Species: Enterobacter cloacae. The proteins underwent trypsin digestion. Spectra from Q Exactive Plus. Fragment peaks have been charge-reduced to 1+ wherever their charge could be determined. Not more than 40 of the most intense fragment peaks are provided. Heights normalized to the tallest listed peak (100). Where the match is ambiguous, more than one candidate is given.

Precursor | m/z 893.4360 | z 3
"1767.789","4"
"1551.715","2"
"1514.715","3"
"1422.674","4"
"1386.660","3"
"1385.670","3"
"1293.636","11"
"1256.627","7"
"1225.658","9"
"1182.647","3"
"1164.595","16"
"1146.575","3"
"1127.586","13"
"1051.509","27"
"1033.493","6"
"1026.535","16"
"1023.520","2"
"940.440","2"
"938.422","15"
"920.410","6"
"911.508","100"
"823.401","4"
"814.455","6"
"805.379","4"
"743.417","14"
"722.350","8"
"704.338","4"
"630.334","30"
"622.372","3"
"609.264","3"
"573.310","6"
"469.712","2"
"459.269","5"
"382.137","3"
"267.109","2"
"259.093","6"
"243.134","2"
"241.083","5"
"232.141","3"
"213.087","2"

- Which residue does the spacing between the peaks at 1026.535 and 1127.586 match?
  The gap amounts to 101.051; the matching residue is threonine (T) at residue mass 101.048.

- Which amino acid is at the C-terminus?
  That is arginine (R).

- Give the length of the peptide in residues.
  Number of residues: 25.

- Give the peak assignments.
  - 232.141: y2
- 459.269: y5
- 573.310: y6
- 630.334: y7
- 743.417: y8
- 814.455: y9
- 911.508: y10
- 1026.535: y11
- 1127.586: y12
- 1256.627: y13
- 1385.670: y14
- 1514.715: y15
- 267.109: b2
- 382.137: b3
- 609.264: b5
- 722.350: b6
- 823.401: b7
- 938.422: b8
- 469.712: b8^2+
- 1051.509: b9
- 1164.595: b10
- 1293.636: b11
- 1422.674: b12
- 1551.715: b13
- 1767.789: b15
- 704.338: b6-H2O
- 805.379: b7-H2O
- 920.410: b8-H2O
- 1033.493: b9-H2O
- 1146.575: b10-H2O
- 1023.520: a9
- 213.087: int DP
- 241.083: int EE-H2O
- 243.134: int LE
- 259.093: int EE

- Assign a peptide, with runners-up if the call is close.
  EHDINLTDLLEEETDPALGNGGLGR [secure, 99%]

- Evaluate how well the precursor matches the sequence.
  The m/z should be 893.4350 in theory, so the error is +1.1 ppm.